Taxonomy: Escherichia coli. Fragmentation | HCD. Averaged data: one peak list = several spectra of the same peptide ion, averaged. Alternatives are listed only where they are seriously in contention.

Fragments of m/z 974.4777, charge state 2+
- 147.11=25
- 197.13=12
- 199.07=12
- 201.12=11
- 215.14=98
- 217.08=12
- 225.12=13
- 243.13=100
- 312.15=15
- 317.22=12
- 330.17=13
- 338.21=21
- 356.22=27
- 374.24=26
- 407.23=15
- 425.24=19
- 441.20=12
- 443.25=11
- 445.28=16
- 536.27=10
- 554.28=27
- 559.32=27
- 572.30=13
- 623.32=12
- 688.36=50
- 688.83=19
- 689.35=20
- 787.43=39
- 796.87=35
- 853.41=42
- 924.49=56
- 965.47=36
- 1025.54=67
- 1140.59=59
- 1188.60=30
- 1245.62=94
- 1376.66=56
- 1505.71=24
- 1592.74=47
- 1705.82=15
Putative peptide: EILSEMGYTHVENAGGLK (very strong)
Elemental formula: C84H134N22O29S
Calculated monoisotopic mass: 1946.9408 Da
Matched intensity: 90%
Residues whose order the peaks leave open: E1-I2, G16-L17
Annotated peaks:
y1: 147.11
y3: 317.22
y4: 374.24
y5: 445.28
y6: 559.32
y7: 688.36
y8: 787.43
y9: 924.49
y10: 1025.54
y11: 1188.60
y12: 1245.62
y12++: 623.32
y13: 1376.66
y13++: 688.83
y14: 1505.71
y15: 1592.74
y15++: 796.87
y16: 1705.82
y16++: 853.41
b2: 243.13
b3: 356.22
b4: 443.25
b5: 572.30
b2-H2O: 225.12
b3-H2O: 338.21
b4-H2O: 425.24
b5-H2O: 554.28
a2: 215.14
p-H2O++: 965.47
int. SE-H2O: 199.07
int. LS: 201.12
int. SE: 217.08
int. LSE-H2O: 312.15
int. LSE: 330.17